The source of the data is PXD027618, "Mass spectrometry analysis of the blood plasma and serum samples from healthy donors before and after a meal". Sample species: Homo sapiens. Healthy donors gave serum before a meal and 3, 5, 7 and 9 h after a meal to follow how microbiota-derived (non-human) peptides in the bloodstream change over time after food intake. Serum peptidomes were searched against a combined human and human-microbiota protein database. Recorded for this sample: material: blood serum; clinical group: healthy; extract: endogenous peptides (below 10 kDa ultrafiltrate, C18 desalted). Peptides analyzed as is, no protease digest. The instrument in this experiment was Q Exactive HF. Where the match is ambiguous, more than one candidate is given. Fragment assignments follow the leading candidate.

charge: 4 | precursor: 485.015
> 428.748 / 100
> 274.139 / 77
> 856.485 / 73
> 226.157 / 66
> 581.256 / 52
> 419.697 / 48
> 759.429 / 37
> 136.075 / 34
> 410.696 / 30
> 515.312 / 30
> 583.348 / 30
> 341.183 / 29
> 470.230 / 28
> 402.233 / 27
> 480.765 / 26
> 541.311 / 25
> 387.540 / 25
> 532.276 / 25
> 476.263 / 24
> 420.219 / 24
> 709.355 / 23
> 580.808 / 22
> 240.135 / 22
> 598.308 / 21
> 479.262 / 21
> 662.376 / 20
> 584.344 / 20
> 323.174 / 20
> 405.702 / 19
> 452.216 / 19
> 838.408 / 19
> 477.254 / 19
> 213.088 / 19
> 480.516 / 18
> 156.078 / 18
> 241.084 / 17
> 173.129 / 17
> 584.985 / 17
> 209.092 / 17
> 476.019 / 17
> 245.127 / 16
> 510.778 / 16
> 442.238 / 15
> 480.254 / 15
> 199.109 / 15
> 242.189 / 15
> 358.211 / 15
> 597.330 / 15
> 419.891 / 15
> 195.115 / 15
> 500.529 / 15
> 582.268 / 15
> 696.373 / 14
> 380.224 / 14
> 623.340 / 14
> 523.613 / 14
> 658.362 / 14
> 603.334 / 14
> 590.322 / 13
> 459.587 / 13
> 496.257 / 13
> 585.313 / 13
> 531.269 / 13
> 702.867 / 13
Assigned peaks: y3 = 274.14, y4 = 402.23, y5 = 515.31, y6 = 662.38, y7 = 759.43, y7^2+ = 380.22, y8 = 856.49, y8^2+ = 428.75, y10^2+ = 541.31, y16^3+ = 603.33, y11-NH3^2+ = 597.33, b2-H2O = 241.08, b5-H2O = 581.26, b6-H2O = 709.36, b7-H2O = 838.41, b7-H2O^2+ = 419.70, b9-H2O^2+ = 532.28, b10-H2O^2+ = 580.81, b12-H2O^2+ = 702.87, prec-H2O^4+ = 480.52, prec-NH3^4+ = 480.77, PF internal = 245.13, KPD internal = 341.18, PFL internal = 358.21
Putative IDs: {"EEKPDKEPKPPFLKPTG": "strong"}
Elemental formula: C89H141N21O27
Theoretical neutral mass: 1936.0306 Da
Share of listed intensity explained: 49%
Bond coverage: 8 of 16
Source protein: FYN-binding protein 1 (FYB1, O15117)
Position in protein: 71-87
Species: Homo sapiens
Stretches of unproven order: E2-E7, P8-K9, P15-G17